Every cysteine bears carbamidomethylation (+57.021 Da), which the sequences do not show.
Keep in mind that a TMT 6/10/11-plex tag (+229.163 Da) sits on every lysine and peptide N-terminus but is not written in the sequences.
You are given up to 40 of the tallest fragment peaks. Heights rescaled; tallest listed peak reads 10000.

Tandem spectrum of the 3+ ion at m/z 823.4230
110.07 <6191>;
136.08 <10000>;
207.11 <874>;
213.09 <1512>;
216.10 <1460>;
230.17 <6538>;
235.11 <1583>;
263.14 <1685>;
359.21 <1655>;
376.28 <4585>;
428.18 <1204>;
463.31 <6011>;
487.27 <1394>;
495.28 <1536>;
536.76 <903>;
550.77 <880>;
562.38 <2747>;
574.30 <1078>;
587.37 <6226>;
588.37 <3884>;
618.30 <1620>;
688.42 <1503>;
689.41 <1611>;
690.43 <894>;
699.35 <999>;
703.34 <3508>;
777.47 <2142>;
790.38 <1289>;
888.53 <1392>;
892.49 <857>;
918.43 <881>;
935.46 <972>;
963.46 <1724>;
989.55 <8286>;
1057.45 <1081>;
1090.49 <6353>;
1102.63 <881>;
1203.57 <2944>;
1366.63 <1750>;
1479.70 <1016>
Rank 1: EGASESQGDLYLPDSQVSK - secure
PTMs: only the fixed ones | Elemental formula: C100[13C]8H172N24[15N]2O39 | Calculated monoisotopic mass: 2467.2484 Da | Share of listed intensity explained: 67% | Bonds covered: 16 of 18 | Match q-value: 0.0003 | Measured neutral mass: 2467.247 Da
Assigned peaks:
376.28  y1 +K
463.31  y2 +S
562.38  y3 +V
690.43  y4 +Q
777.47  y5 +S
892.49  y6 +D
989.55  y7 +P
495.28  y7++
1102.63  y8 +L
359.21  b1 +E
487.27  b3 +GA
574.30  b4 +S
703.34  b5 +E
790.38  b6 +S
918.43  b7 +Q
1090.49  b9 +GD
1203.57  b10 +L
1366.63  b11 +Y
213.09  int PD
216.10  int SQ
428.18  int PDSQ
136.08  imm. Y
230.17  whole tag

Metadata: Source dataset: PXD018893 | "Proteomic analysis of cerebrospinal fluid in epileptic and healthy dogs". Origin (species): Canis lupus familiaris. Sample conditions: material: cerebrospinal fluid. Digestion was done with trypsin. The mass spectrometer used for acquisition was Q Exactive Plus.